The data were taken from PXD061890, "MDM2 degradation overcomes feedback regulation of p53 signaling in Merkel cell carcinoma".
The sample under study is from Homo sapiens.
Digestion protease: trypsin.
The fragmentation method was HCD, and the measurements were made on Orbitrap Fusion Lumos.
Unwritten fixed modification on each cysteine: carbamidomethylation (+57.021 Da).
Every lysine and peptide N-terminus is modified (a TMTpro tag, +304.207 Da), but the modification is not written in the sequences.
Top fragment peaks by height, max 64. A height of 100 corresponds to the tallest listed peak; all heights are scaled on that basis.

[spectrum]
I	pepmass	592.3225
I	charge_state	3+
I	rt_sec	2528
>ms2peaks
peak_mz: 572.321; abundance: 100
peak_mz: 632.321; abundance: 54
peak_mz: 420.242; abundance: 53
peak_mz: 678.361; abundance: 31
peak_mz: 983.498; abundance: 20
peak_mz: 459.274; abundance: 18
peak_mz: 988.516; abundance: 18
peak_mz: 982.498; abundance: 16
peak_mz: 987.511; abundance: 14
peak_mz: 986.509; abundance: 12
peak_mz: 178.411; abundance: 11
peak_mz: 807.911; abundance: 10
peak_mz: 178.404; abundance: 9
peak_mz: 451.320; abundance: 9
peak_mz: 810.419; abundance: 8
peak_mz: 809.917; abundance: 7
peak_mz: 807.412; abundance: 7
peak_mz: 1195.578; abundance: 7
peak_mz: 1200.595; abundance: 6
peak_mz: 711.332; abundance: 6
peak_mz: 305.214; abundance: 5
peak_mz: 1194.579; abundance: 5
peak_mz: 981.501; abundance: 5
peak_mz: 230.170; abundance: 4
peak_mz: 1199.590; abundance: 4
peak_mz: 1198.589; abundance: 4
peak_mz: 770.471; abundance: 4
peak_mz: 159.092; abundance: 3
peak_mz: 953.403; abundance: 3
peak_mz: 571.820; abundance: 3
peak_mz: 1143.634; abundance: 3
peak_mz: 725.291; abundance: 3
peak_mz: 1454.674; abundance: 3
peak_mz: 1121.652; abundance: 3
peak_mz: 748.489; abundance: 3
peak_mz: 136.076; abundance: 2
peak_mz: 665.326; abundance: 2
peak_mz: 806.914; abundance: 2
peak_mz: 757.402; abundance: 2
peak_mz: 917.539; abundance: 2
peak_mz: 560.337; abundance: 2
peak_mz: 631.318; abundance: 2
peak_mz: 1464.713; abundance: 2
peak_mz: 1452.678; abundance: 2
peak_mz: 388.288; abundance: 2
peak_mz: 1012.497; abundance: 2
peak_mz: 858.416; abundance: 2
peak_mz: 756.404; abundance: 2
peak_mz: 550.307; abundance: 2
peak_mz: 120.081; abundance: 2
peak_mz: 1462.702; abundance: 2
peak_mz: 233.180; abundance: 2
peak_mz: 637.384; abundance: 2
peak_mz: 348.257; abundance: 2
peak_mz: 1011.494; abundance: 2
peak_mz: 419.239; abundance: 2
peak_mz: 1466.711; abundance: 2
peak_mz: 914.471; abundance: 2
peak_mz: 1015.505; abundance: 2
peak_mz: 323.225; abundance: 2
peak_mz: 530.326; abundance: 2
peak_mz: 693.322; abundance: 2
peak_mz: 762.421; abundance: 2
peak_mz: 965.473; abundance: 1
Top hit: not identified
Measured neutral mass: 1773.946 Da